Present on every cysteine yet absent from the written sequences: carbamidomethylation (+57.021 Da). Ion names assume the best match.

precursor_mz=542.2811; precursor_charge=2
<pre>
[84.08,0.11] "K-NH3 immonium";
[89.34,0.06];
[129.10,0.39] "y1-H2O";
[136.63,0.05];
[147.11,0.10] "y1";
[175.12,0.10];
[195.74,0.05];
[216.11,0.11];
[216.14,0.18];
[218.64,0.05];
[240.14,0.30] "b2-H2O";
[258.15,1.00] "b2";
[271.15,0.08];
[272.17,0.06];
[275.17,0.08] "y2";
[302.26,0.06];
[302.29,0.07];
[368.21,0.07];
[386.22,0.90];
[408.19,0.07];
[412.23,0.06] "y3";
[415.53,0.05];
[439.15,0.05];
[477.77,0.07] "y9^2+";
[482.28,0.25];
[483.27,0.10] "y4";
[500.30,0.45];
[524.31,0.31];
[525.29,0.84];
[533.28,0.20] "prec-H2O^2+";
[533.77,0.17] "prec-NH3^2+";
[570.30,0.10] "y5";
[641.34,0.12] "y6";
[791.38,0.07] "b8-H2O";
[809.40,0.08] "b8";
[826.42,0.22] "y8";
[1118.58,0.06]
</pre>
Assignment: EKGQASAHQK
Assignment confidence: 99%
Calculated mass: 1082.5469 Da
Share of listed intensity explained: 45%
Bonds covered: 8 of 9
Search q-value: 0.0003
Species: Ectocarpus siliculosus
Residues whose order the peaks leave open: G3-Q4

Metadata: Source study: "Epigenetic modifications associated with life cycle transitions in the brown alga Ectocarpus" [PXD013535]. The sample was obtained from Ectocarpus siliculosus. Experimental condition: strain: Ec32; material: histones from isolated nuclei; extract: acid-extracted histones, SDS-PAGE gel band, protease digest. Protease: trypsin. Instrument: Q Exactive HF-X, HCD.